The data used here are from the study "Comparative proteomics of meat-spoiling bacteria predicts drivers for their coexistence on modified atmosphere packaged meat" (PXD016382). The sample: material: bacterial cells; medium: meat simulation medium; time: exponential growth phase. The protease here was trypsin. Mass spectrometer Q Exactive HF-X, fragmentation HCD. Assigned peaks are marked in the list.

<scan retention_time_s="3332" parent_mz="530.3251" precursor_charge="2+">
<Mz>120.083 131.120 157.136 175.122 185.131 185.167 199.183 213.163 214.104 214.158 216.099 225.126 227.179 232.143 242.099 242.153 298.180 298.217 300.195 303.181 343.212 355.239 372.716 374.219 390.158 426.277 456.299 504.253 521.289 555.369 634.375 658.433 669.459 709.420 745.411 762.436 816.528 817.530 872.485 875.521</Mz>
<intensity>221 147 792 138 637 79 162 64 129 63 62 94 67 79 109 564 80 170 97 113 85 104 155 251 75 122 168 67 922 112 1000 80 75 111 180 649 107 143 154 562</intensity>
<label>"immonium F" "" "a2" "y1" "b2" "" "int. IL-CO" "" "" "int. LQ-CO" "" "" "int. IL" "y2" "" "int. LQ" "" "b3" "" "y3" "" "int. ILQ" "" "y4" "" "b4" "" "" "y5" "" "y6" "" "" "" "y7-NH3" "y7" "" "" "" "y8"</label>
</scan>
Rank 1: AILQIFAAGR
Confidence: 99%
Close rivals: none
Chemical formula: C49H82N14O12
Calculated mass: 1058.6237 Da
Mass error: +11.3 ppm
Intensity explained: 76%
Observed mass: 1058.636 Da
Residues whose order the peaks leave open: A1-I2